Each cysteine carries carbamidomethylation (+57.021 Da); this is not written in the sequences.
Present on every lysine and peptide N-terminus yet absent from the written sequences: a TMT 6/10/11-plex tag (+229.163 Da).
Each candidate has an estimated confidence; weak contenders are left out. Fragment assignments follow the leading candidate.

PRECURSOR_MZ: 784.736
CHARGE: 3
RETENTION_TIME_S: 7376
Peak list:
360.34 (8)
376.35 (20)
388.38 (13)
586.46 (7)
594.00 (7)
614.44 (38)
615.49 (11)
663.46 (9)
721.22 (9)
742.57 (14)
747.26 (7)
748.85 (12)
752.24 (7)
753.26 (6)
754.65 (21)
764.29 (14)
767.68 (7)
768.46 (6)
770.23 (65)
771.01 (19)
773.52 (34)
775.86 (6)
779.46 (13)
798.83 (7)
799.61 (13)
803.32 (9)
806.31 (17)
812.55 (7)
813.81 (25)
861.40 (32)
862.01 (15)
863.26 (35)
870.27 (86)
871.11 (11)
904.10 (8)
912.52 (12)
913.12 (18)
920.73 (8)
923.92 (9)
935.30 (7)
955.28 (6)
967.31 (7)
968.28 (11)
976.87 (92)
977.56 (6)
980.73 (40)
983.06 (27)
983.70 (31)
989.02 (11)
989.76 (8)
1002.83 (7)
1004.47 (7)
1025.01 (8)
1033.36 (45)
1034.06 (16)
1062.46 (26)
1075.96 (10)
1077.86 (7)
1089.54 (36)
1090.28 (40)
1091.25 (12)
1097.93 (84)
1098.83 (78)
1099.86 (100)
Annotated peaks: none
Peptide matches: unassigned
Measured neutral mass: 2351.186 Da

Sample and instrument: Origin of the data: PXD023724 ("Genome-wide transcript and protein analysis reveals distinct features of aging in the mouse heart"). Organism(s): Mus musculus. Experimental condition: strain: Diversity Outbred; material: heart; mixed in run: 10 mice of ages 6, 12 and 18 months, both sexes. The digestion used trypsin. Instrument: Orbitrap Fusion; fragmentation: CID. Fragment masses are of low resolution, good to about 0.5 m/z.